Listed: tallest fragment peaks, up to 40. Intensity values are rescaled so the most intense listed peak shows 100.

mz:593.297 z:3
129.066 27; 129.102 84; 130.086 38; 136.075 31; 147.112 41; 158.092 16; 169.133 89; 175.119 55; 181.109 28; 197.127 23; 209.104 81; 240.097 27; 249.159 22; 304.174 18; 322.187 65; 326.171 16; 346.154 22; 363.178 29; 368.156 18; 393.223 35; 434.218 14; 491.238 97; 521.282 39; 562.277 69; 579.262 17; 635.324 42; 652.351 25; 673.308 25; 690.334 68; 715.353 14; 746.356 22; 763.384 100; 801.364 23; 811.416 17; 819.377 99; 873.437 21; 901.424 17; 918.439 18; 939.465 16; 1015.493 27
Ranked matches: {"ALHAQNQPVEQAGAGMR": 0.99}
PTMs: none; Chemical formula: C73H120N26O24S; Backbone bonds with an ion: 13 of 16; Precursor neutral mass: 1776.869 Da
Annotated peaks: 129.066 int. AG, 158.092 y1-NH3, 169.133 int. PV-CO, 175.119 y1, 181.109 int. HA-CO, 197.127 int. PV, 209.104 int. HA, 304.174 b3-H2O, 322.187 b3, 326.171 int. PVE, 346.154 y3-NH3, 363.178 y3, 393.223 b4, 434.218 y4, 491.238 y5, 521.282 b5, 562.277 y6, 635.324 b6, 673.308 y7-NH3, 690.334 y7, 746.356 b7-NH3, 763.384 b7, 801.364 y8-H2O, 819.377 y8, 901.424 y9-NH3, 918.439 y9, 1015.493 y10

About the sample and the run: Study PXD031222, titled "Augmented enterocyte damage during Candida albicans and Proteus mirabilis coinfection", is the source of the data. Organisms in this study: Candida albicans and Proteus mirabilis HI4320. Experimental condition: strain: HI4320; medium: KBM cell culture medium; treatment: none (unconditioned medium); time: 5 h. Proteolysis: trypsin. The measurements were made on Q Exactive HF.